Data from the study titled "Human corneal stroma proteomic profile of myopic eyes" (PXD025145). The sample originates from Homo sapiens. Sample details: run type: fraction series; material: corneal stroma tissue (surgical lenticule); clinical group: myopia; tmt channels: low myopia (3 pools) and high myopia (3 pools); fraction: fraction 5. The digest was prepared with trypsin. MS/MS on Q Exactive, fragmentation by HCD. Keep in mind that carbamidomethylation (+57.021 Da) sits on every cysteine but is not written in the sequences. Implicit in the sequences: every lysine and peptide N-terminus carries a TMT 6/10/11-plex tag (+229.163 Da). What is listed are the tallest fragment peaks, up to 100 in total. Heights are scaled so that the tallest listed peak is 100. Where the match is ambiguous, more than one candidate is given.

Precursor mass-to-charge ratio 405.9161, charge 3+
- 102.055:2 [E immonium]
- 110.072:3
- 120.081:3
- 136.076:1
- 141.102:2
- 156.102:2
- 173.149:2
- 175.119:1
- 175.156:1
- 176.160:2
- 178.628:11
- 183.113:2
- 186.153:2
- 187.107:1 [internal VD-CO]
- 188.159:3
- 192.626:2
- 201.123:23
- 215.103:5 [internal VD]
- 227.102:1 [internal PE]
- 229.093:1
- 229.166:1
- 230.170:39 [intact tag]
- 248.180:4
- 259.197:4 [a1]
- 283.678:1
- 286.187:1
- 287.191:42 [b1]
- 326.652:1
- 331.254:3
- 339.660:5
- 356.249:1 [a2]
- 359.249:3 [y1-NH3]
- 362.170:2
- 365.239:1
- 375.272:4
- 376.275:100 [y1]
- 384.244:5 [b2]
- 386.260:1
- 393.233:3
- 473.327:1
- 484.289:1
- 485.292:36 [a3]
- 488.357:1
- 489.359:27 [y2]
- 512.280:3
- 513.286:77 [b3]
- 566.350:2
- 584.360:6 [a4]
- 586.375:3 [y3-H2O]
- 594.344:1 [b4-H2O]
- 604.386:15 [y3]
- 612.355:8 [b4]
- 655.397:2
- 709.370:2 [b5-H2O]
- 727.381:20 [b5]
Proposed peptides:
  GPEVDIK [50%]
  GPEVDLK [50%]
Observed mass: 1214.726 Da